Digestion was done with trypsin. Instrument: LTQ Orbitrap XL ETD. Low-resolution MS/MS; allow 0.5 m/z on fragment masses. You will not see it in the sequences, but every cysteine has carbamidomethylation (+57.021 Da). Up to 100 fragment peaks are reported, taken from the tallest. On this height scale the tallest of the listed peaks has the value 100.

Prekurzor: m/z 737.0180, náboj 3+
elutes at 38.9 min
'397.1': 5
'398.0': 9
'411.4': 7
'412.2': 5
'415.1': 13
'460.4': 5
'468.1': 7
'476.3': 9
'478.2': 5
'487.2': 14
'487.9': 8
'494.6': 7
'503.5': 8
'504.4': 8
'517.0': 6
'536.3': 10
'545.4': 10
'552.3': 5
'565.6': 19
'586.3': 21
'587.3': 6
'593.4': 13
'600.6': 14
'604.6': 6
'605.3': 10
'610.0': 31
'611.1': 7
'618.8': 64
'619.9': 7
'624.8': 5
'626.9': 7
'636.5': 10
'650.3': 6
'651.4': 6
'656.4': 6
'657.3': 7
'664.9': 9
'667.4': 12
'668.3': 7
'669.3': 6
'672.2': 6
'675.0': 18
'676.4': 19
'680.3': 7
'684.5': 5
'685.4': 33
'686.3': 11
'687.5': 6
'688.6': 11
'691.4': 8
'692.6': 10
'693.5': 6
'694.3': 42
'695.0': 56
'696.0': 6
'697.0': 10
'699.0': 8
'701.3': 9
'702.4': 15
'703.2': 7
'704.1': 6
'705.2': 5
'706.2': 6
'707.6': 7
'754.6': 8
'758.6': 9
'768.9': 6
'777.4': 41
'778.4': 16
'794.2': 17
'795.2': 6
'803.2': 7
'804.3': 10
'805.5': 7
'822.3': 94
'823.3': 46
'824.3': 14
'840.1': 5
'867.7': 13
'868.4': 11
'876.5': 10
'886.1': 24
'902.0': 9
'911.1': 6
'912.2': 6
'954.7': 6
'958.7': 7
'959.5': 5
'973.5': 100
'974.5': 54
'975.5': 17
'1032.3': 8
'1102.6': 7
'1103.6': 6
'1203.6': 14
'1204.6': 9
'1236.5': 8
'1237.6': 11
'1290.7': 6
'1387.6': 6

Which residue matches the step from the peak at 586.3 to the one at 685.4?
Observed difference: 99.1. Matching residue: valine (V). Residue mass: 99.1.

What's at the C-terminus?
Lysine (K)

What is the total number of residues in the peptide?
The peptide is 20 residues long.

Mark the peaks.
y4+ 476.3
y5+ 605.3
y6+ 676.4
y7+ 777.4
y8+ 876.5
y9+ 973.5
y9++ 487.2
y10+ 1102.6
y11+ 1203.6
y12+ 1290.7
y13+ 1387.6
y13++ 694.3
y16++ 886.1
b5+ 586.3
b6+ 685.4
b7+ 822.3
b11+ 1236.5
b11++ 618.8
b16++ 867.7
b17++ 911.1
b19+++ 688.6
y11-H2O++ 593.4
b7-H2O+ 804.3
b10-H2O++ 545.4
b11-H2O++ 610.0
b14-H2O++ 758.6
b17-H2O++ 902.0
b12++ or b6-H2O+ 667.4
b6+ M+1 686.3
y7+ M+1 778.4
b7+ M+1 823.3
y9+ M+1 974.5
y10+ M+1 1103.6
y11+ M+1 1204.6

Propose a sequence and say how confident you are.
GEDHFVHPSTEPVTAESIEK [confident, 99%]

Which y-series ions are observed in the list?
y4, y5, y6, y7, y8, y9, y10, y11, y12, y13 and y16.

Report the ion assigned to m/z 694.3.
The identity of the m/z 694.3 peak is y13++: the last 13 residues (PSTEPVTAESIEK), charge 2+.

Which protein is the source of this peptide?
Protein disulfide isomerase (TCDM_05990, V5BHP7), residues 235 to 254.

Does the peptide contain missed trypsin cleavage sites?
No.